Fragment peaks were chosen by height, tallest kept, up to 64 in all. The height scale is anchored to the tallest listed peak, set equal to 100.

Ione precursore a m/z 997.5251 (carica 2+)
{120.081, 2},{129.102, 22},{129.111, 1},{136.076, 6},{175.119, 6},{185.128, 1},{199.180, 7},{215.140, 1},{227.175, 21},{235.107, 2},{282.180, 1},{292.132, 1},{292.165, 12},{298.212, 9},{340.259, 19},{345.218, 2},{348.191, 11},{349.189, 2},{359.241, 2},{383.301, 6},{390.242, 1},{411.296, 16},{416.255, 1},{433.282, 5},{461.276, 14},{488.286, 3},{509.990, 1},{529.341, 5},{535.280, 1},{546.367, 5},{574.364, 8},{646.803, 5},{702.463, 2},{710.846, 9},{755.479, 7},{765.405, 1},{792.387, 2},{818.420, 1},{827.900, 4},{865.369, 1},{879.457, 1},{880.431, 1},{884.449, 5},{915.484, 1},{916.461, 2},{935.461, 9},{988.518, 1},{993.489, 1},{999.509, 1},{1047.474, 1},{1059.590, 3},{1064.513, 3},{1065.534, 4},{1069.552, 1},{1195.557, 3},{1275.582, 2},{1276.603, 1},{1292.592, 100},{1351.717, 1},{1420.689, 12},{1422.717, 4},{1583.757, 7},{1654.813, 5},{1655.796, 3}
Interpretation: LLLAYKPMEGNFEEIAR (99%)
Mods: none; Order taken from the database: G10-E13, I15-A16
Labelled peaks:
- Imm-F, 120.081
- Imm-Y, 136.076
- y(1), 175.119
- LA internal, 185.128
- a(2), 199.180
- b(2), 227.175
- AY internal, 235.107
- YK internal, 292.165
- LLA internal, 298.212
- b(3), 340.259
- LAY internal, 348.191
- y(3), 359.241
- a(4), 383.301
- b(4), 411.296
- LLAY internal, 461.276
- y(4), 488.286
- a(5), 546.367
- b(5), 574.364
- y(11)^2, 646.803
- b(6), 702.463
- y(12)^2, 710.846
- y(13)^2, 792.387
- b(14)^2, 818.420
- y(14)^2, 827.900
- y(15)^2, 884.449
- y(8), 935.461
- parent-H2O^2, 988.518
- y(9)-NH3, 1047.474
- b(9), 1059.590
- y(9), 1064.513
- y(10), 1195.557
- y(11)-NH3, 1275.582
- y(11), 1292.592
- y(12), 1420.689
- y(13), 1583.757
- y(14), 1654.813

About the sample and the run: Sample organism: Homo sapiens. MS/MS fragmentation: HCD.